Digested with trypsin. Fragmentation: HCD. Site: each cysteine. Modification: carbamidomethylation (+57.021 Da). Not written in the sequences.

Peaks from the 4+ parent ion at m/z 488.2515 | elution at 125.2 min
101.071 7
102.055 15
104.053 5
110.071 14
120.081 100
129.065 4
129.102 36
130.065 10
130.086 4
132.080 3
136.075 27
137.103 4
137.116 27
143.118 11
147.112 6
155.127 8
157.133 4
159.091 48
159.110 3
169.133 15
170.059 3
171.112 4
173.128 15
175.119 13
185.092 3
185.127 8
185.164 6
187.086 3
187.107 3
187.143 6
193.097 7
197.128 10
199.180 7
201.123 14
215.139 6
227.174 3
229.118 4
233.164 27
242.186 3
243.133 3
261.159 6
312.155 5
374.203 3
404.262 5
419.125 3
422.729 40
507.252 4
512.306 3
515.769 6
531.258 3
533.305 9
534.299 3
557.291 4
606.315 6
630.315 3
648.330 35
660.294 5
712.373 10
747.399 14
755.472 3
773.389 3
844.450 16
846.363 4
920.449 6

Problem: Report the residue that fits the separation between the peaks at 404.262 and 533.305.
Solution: The match is glutamate (E): gap 129.043, residue mass 129.043.

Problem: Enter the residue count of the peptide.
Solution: Residues: 15.

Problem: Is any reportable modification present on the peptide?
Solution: No modifications to list.

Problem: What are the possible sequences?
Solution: FLKLCEEWPVDETKR
Conf.: secure

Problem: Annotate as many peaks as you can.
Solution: 175.119 = y1 | 404.262 = y3 | 533.305 = y4 | 648.330 = y5 | 747.399 = y6 | 374.203 = y6^2 | 844.450 = y7 | 422.729 = y7^2 | 515.769 = y8^2 | 261.159 = b2 | 920.449 = b7 | 630.315 = y5-18 | 507.252 = y8-17^2 | 233.164 = a2 | 169.133 = int. PV-28 | 197.128 = int. PV | 242.186 = int. LK | 312.155 = int. PVD | 419.125 = int. CEE | 531.258 = int. KLCE | 102.055 = immonium E | 120.081 = immonium F | 159.091 = immonium W

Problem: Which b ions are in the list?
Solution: b2 and b7.